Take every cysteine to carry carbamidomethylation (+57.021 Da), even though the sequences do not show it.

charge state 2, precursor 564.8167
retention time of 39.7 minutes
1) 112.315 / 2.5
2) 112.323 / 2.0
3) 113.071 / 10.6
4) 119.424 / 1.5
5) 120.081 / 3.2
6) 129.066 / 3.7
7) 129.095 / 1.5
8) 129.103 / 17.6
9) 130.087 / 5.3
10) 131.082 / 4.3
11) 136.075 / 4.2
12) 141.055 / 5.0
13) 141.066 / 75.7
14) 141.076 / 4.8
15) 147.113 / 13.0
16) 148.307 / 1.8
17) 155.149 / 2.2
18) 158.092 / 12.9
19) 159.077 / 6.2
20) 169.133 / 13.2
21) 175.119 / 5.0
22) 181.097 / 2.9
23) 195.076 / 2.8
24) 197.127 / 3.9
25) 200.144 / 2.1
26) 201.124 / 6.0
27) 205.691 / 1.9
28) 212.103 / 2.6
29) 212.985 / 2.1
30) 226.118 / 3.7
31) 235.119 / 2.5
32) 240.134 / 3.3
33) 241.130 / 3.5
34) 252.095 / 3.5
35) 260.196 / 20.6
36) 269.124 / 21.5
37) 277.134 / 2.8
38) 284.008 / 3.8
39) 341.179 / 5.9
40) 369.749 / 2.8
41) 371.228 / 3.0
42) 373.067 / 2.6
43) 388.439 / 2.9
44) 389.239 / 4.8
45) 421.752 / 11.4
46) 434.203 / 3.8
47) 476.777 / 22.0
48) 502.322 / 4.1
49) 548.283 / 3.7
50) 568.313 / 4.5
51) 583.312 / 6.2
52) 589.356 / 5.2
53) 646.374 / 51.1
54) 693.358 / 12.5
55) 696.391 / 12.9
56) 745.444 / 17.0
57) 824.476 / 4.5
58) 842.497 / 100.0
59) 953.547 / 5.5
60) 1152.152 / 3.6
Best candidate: GTQPVGSLELK, 0.99
Modified residues: none | Theoretical neutral mass: 1127.6186 Da | Precursor error: +0.2 ppm | Matched intensity: 73% | Backbone bonds with an ion: 9 of 10 | Protein match: Transcription termination factor 2 (TTF2, Q9UNY4) | Species: Homo sapiens | Precursor neutral mass: 1127.619 Da | Residues the ladder does not order: G1-T2
Annotation:
mz,ion
147.11,y(1) +K
260.20,y(2) +L
389.24,y(3) +E
502.32,y(4) +L
589.36,y(5) +S
646.37,y(6) +G
745.44,y(7) +V
842.50,y(8) +P
421.75,y(8)^2+
159.08,b(2) +GT
129.10,y(1)-H2O
130.09,y(1)-NH3
371.23,y(3)-H2O
476.78,y(9)-H2O^2+
141.07,b(2)-H2O
269.12,b(3)-H2O
131.08,a(2)
169.13,internal PV-CO
197.13,internal PV
201.12,internal SL
226.12,internal QP
341.18,internal PVGS
583.31,internal PVGSLE

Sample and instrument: The origin of the sample is Homo sapiens. Peptides were generated by digestion with trypsin. The method of fragmentation was HCD.